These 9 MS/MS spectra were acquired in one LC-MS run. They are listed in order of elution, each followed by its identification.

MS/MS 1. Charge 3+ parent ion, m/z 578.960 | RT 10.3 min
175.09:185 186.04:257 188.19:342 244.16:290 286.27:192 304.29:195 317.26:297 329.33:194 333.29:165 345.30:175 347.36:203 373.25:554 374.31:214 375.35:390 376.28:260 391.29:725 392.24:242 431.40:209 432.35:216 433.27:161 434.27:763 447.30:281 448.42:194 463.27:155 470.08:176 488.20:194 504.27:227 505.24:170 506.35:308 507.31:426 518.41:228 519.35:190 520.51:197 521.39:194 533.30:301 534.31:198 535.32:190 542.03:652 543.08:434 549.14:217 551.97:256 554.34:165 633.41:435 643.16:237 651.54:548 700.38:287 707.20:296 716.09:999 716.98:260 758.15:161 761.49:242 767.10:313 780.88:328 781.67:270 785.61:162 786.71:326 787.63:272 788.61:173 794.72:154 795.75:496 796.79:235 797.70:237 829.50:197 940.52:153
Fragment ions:
* 175.09 = y1 +R
* 304.29 = y2 +E
* 488.20 = y7(2+)
* 551.97 = y8(2+) +Q
* 651.54 = y10(2+) +QA
* 434.27 = b1 +[+304.2054]-E
* 633.41 = b3 +QA
* 761.49 = b4 +Q
* 780.88 = b10(2+)
Matches:
  [+304.2054]-EQAQQEEQRER (95%)
Elemental formula: C62[13C]7H115N24[15N]O27; Share of listed intensity explained: 17%; Bonds covered: 5 of 10

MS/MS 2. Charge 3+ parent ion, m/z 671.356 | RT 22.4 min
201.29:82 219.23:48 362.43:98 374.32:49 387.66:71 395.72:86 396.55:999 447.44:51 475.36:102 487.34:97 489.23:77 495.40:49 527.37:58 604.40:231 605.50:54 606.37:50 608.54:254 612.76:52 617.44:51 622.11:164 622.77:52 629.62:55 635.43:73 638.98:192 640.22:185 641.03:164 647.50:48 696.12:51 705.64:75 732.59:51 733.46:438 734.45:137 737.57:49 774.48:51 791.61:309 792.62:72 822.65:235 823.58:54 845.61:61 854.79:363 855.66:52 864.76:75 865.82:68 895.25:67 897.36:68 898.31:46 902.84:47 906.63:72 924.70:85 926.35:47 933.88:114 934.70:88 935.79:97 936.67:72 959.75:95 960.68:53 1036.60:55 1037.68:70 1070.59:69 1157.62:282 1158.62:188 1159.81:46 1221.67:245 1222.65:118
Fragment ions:
* 791.61 = y4
* 396.55 = y4(2+)
* 906.63 = y5 +D
* 527.37 = y6(2+) +M[+15.9949]
* 362.43 = b1 +[+304.2054]-G
* 475.36 = b2 +L
* 604.40 = b3 +E
* 733.46 = b4 +E
* 959.75 = b6 +PE
* 1221.67 = b8 +M[+15.9949]D
* 447.44 = a2
* 605.50 = b3 iso1
* 734.45 = b4 iso1
* 792.62 = y4 iso1
* 960.68 = b6 iso1
* 1222.65 = b8 iso1
Matches:
  [+304.2054]-GLEEPEM[+15.9949]DPK[+304.2054]SR (99%)
Elemental formula: C71[13C]14H142N22[15N]2O29S; Share of listed intensity explained: 41%; Bonds covered: 7 of 11

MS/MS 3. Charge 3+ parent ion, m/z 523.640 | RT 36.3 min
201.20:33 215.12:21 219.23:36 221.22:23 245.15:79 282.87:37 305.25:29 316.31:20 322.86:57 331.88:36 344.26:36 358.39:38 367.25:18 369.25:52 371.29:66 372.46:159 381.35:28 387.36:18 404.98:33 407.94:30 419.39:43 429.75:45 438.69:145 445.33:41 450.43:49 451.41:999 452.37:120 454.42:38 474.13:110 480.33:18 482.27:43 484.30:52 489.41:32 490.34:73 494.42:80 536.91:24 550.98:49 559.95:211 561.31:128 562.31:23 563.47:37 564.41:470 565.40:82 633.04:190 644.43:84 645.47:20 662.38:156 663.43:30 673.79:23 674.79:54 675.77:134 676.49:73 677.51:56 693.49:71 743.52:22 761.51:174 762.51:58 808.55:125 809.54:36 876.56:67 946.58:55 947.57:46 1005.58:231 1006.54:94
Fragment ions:
* 451.41 = y1 +K[+304.2054]
* 564.41 = y2 +L
* 693.49 = y3 +E
* 808.55 = y4 +D
* 404.98 = y4(2+)
* 454.42 = y5(2+) +V
* 419.39 = b1 +[+304.2054]-N
* 490.34 = b2 +A
* 561.31 = b3 +A
* 662.38 = b4 +T
* 331.88 = b4(2+)
* 761.51 = b5 +V
* 381.35 = b5(2+)
* 876.56 = b6 +D
* 438.69 = b6(2+)
* 1005.58 = b7 +E
* 559.95 = b8(2+) +L
* 676.49 = y3-NH3
* 644.43 = b4-H2O
* 743.52 = b5-H2O
* 372.46 = b5-H2O(2+)
* 452.37 = y1 iso1
* 562.31 = b3 iso1
* 565.40 = y2 iso1
* 645.47 = b4-H2O iso1
* 663.43 = b4 iso1
* 762.51 = b5 iso1
* 809.54 = y4 iso1
* 1006.54 = b7 iso1
Matches:
  [+304.2054]-NAATVDELK[+304.2054] (99%)
Elemental formula: C54[13C]14H117N17[15N]2O22; Share of listed intensity explained: 69%; Bonds covered: 8 of 8

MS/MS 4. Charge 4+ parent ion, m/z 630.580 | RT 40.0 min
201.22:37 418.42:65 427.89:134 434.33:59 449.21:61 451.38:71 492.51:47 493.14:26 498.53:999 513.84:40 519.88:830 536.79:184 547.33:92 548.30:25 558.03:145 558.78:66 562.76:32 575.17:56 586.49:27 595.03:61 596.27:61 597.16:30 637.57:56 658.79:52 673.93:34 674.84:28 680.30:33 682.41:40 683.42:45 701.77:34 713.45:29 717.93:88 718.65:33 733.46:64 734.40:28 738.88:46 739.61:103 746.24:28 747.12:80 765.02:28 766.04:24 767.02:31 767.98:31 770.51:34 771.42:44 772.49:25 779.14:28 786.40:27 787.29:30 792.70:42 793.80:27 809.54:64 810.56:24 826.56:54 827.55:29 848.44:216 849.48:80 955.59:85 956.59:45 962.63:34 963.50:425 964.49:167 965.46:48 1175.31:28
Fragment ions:
* 779.14 = y10(2+)
* 519.88 = y10(3+)
* 558.03 = y11(3+) +D
* 418.42 = b1 +[+304.2054]-L
* 547.33 = b2 +E
* 733.46 = b4 +GE
* 848.44 = b5 +D
* 963.50 = b6 +D
* 548.30 = b2 iso1
* 734.40 = b4 iso1
* 849.48 = b5 iso1
* 964.49 = b6 iso1
Matches:
  [+304.2054]-LEGEDDPDRSM[+15.9949]K[+304.2054]LSFR (90%)
Elemental formula: C93[13C]14H175N29[15N]2O36S; Share of listed intensity explained: 38%; Bonds covered: 5 of 15

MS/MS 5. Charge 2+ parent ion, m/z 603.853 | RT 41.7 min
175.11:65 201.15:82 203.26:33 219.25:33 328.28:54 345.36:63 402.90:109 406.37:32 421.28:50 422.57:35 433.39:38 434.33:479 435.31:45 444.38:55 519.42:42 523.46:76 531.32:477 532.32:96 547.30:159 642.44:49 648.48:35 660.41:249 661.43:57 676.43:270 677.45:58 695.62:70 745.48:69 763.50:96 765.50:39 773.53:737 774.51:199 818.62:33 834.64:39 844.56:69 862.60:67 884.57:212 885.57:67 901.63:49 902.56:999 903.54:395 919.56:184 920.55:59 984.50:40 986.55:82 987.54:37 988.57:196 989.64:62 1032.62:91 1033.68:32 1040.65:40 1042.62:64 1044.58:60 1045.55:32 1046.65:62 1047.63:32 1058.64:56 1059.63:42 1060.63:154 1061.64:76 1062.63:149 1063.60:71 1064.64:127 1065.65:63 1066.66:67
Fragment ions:
* 175.11 = y1 +R
* 345.36 = y3 +GI
* 444.38 = y4 +V
* 531.32 = y5 +S
* 660.41 = y6 +E
* 773.53 = y7 +L
* 434.33 = b1 +[+304.2054]-E
* 547.30 = b2 +L
* 676.43 = b3 +E
* 763.50 = b4 +S
* 862.60 = b5 +V
* 919.56 = b6 +G
* 1032.62 = b7 +I
* 328.28 = y3-NH3
* 642.44 = y6-H2O
* 745.48 = b4-H2O
* 844.56 = b5-H2O
* 901.63 = b6-H2O
* 406.37 = a1
* 519.42 = a2
* 648.48 = a3
* 435.31 = b1 iso1
* 532.32 = y5 iso1
* 661.43 = y6 iso1
* 677.45 = b3 iso1
* 774.51 = y7 iso1
* 920.55 = b6 iso1
* 1033.68 = b7 iso1
Matches:
  [+304.2054]-ELESVGIR (99%)
Elemental formula: C45[13C]7H91N14[15N]O17; Share of listed intensity explained: 51%; Bonds covered: 7 of 7

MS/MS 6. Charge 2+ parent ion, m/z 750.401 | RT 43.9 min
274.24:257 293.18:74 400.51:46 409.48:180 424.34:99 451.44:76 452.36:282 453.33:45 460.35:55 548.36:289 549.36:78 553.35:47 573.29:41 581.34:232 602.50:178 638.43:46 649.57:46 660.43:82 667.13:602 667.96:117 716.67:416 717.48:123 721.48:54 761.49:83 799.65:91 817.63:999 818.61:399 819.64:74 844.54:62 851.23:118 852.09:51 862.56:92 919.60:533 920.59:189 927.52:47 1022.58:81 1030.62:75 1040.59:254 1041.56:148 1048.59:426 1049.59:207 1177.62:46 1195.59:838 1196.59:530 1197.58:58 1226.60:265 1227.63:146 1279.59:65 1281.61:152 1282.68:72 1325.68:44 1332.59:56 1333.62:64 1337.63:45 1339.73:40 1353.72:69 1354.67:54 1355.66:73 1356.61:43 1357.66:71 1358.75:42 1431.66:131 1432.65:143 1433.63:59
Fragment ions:
* 274.24 = y2 +VR
* 573.29 = y5 +LGE
* 660.43 = y6 +S
* 761.49 = y7 +T
* 862.56 = y8 +T
* 919.60 = y9 +G
* 1048.59 = y10 +E
* 452.36 = b1 +[+304.2054]-F
* 581.34 = b2 +E
* 638.43 = b3 +G
* 927.52 = b6 +TTS
* 1040.59 = b7 +L
* 1226.60 = b9 +GE
* 1325.68 = b10 +V
* 844.54 = y8-H2O
* 1030.62 = y10-H2O
* 721.48 = b4-H2O
* 1022.58 = b7-H2O
* 424.34 = a1
* 553.35 = a2
* 453.33 = b1 iso1
* 920.59 = y9 iso1
* 1041.56 = b7 iso1
* 1049.59 = y10 iso1
* 1227.63 = b9 iso1
Matches:
  [+304.2054]-FEGTTSLGEVR (99%)
Elemental formula: C58[13C]7H106N17[15N]O22; Share of listed intensity explained: 37%; Bonds covered: 9 of 10

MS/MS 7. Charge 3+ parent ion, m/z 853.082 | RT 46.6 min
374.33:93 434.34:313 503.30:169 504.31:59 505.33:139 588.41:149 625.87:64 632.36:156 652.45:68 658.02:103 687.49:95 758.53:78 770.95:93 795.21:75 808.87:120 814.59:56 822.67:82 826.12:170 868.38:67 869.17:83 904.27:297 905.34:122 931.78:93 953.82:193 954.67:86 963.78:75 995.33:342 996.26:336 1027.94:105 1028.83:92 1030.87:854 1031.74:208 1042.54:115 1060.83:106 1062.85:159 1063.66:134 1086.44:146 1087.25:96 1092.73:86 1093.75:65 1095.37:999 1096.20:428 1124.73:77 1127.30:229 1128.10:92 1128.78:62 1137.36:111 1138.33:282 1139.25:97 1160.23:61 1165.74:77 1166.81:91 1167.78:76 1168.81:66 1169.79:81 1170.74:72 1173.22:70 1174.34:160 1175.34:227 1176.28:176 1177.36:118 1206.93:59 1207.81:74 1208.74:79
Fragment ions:
* 374.33 = y3 +QAR
* 503.30 = y4 +E
* 632.36 = y5 +E
* 795.21 = y14(2+)
* 868.38 = y15(2+) +F
* 904.27 = y16(2+) +A
* 953.82 = y17(2+) +V
* 1062.85 = y19(2+) +AM[+15.9949]
* 434.34 = b1 +[+304.2054]-E
* 505.33 = b2 +A
* 652.45 = b3 +M[+15.9949]
* 822.67 = b5 +VA
* 963.78 = b15(2+)
* 1027.94 = b16(2+) +E
* 1092.73 = b17(2+) +E
* 1042.54 = y9-NH3
* 658.02 = y12(2+) or b9(2+)
* 504.31 = y4 iso1
Matches:
  [+304.2054]-EAM[+15.9949]VAFC[+57.0215]NAAIARAEEEQAR (99%)
Elemental formula: C99[13C]7H173N32[15N]O36S2; Share of listed intensity explained: 24%; Bonds covered: 9 of 19

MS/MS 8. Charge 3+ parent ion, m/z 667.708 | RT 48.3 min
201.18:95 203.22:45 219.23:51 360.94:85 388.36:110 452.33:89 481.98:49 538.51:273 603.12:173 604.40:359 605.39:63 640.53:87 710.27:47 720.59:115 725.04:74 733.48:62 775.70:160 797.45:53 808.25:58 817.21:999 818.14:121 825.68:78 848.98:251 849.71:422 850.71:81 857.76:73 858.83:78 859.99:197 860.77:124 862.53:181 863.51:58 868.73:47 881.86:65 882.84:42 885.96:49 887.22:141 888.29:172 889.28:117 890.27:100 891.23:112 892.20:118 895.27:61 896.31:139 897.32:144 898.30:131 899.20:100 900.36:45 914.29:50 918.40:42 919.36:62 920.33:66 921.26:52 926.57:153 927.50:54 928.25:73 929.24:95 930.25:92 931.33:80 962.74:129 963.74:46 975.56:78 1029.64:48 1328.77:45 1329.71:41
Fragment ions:
* 720.59 = y3 +K[+304.2054]LR
* 360.94 = y3(2+)
* 849.71 = y4 +E
* 962.74 = y5 +L
* 481.98 = y5(2+)
* 538.51 = y6(2+) +I
* 603.12 = y7(2+) +E
* 725.04 = y9(2+) +DE
* 775.70 = y10(2+) +T
* 452.33 = b1 +[+304.2054]-M[+15.9949]
* 797.45 = b4 +TDE
* 926.57 = b5 +E
* 857.76 = b9(2+)
* 914.29 = b10(2+) +L
* 640.53 = a3
* 850.71 = y4 iso1
* 927.50 = b5 iso1
* 963.74 = y5 iso1
Matches:
  [+304.2054]-M[+15.9949]TDEEILEK[+304.2054]LR (99%)
Elemental formula: C72[13C]14H149N21[15N]2O28S; Share of listed intensity explained: 29%; Bonds covered: 9 of 10

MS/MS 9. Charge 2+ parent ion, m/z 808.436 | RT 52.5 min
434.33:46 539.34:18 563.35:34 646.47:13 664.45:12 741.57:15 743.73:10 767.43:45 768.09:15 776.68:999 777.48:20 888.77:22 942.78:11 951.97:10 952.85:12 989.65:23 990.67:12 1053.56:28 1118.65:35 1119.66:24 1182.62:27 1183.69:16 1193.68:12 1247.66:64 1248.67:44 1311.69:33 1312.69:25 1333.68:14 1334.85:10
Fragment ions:
* 1053.56 = y9
* 1182.62 = y10 +E
* 434.33 = b1 +[+304.2054]-E
* 563.35 = b2 +E
* 1183.69 = y10 iso1
Matches:
  [+304.2054]-EETFSM[+15.9949]VILAR (90%)
Elemental formula: C64[13C]7H118N17[15N]O22S; Share of listed intensity explained: 9%; Bonds covered: 2 of 10

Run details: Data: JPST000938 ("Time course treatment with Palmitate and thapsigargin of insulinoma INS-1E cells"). Species: Rattus rattus. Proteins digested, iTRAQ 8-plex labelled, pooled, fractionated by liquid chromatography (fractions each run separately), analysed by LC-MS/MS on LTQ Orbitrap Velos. Proteolysis was carried out with trypsin. Acquisition details: instrument LTQ Orbitrap Velos, fragmentation CID. Fragment m/z values are accurate only to about 0.5.